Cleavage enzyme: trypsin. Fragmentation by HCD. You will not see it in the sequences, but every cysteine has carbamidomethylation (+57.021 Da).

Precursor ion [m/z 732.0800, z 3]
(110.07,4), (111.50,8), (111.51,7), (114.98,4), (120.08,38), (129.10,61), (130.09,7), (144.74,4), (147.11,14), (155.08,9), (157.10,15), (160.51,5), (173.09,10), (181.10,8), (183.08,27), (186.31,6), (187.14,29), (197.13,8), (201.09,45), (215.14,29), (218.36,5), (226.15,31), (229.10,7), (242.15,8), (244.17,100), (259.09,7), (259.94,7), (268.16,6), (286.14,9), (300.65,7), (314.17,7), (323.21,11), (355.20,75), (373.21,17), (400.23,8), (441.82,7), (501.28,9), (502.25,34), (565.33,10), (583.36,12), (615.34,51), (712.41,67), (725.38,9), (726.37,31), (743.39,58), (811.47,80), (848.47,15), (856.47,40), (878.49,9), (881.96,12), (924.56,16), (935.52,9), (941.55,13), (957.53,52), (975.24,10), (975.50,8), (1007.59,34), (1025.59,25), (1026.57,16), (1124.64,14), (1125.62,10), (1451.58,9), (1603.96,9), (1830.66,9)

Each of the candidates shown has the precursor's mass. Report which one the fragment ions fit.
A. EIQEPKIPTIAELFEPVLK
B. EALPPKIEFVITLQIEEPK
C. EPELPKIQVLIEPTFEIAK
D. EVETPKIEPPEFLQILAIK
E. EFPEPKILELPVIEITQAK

Pick B, EALPPKIEFVITLQIEEPK.

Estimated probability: 0.99
Peak labels: 244.17 [y2], 355.20 [y3-H2O], 712.41 [int. PPKIEF], 129.10 [y1-H2O], 743.39 [y6], 957.53 [y8], 615.34 [y5], 201.09 [b2], 856.47 [y7], 120.08 [F immonium], 502.25 [y4], 726.37 [y6-NH3], 226.15 [y2-H2O], 215.14 [int. IT], 187.14 [int. IT-CO], 183.08 [b2-H2O], 373.21 [y3], 1124.64 [b10], 147.11 [y1], 323.21 [int. PPK], 173.09 [a2], 725.38 [y6-H2O], 878.49 [b8], 197.13 [int. IT-H2O], 242.15 [int. LQ], 314.17 [b3], 259.09 [int. EE], 130.09 [y1-NH3]